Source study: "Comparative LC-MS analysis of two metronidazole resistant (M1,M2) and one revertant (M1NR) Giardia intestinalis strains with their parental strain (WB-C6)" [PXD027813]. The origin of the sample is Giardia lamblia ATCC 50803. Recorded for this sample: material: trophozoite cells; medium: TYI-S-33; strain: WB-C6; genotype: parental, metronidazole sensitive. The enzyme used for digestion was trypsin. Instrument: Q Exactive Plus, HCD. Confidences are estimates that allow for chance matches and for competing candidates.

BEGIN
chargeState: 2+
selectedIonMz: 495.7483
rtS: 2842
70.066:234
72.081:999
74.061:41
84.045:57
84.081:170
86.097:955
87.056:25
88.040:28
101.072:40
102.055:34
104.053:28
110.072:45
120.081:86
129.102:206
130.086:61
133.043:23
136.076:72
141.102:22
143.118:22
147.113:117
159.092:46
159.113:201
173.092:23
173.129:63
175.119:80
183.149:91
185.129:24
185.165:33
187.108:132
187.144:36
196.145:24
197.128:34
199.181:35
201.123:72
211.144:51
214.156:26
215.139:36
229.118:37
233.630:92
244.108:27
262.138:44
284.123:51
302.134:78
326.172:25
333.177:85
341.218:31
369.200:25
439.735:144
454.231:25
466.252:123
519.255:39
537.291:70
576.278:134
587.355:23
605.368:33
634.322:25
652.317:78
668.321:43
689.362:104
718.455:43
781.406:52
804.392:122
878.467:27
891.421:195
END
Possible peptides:
1. VSDLGWADK, probability 0.99
Formula: C44H67N11O15
Precursor error: +0.2 ppm
Backbone bonds with an ion: 8 of 8
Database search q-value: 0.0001
Source protein: TCP-1 chaperonin subunit zeta protein (GL50803_0010231, A8BUP8)
Position in protein: 359-367
Organism: Giardia intestinalis
Neutral mass: 989.482 Da
Residues whose order the peaks leave open: none
Assigned peaks:
  72.081 V immonium
  86.097 L/I immonium
  129.102 y1-H2O
  159.113 a2
  891.421 y8
  84.081 K-NH3 immonium
  576.278 y5
  187.108 b2
  804.392 y7
  147.113 y1
  689.362 y6
  333.177 y3
  302.134 b3
  201.123 DL-CO internal
  130.086 y1-NH3
  284.123 b3-H2O
  159.092 W immonium
  262.138 y2
  519.255 y4
  229.118 DL internal
  88.040 D immonium
  244.108 GW internal
  454.231 b5-H2O
Likely interfering peptide: KYIVTIIDAPGHR (3+), giving y1 175.119, y3 369.200, y4 466.252, y5 537.291, b5 605.368, y6 652.317